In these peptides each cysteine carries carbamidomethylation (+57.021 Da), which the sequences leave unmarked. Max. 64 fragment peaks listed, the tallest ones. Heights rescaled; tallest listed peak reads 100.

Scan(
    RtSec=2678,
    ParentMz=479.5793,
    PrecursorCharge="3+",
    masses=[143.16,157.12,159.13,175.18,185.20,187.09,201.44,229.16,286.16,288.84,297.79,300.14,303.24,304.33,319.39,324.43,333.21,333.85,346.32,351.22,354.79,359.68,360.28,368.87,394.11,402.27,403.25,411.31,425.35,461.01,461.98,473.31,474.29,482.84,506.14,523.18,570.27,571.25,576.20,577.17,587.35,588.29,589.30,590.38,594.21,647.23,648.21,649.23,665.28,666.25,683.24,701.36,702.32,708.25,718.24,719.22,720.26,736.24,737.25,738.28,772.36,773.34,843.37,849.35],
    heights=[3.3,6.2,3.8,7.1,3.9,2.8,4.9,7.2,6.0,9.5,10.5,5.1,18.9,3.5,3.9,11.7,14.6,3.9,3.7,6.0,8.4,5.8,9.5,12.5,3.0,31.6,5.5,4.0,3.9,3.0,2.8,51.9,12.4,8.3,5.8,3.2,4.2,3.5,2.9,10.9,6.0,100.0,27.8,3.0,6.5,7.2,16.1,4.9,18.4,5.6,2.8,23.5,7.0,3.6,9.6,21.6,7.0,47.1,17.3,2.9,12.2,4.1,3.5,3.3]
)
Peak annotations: y5 588.29; y4 473.31; b7 736.24; y3 402.27; y5+i 589.30; y6 701.36; y2 303.24; b6 665.28; b7+i 737.25; b6-NH3 648.21; b6^2 333.21; b7^2 368.87; y4+i 474.29; y7 772.36; b5-NH3 577.17; b5^2 297.79; b9^2 482.84; b6-H2O 647.23; a2 229.16; y1 175.18; y6+i 702.32; b5 594.21; y1-H2O 157.12; y6^2 351.22; y2-NH3 286.16; b4-NH3 506.14; b6+i 666.25; y3+i 403.25; b6-NH3+i 649.23; y5-H2O 570.27; y7+i 773.34; b8^2 425.35; y8 843.37; b8 849.35; b4 523.18; b3 394.11; b5-H2O 576.20
Best candidate: QQHEAAALN[Deamidated]AVQR, 0.98
Molecular formula: C59H97N21O21; Monoisotopic mass: 1435.7168 Da; Matched intensity: 78%; Bond coverage: 10 of 12; Neutral mass: 1435.716 Da; Order not shown by the fragments: Q1-H3

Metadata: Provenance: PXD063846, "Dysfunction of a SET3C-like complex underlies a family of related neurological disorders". Organism of origin: Mus musculus. Sample details: material: cells; treatment: bait: wild-type EGFP-ANKRD11. Proteins were cut into peptides with trypsin. The method of fragmentation was HCD. MS2 resolution: low (0.5 m/z tolerance).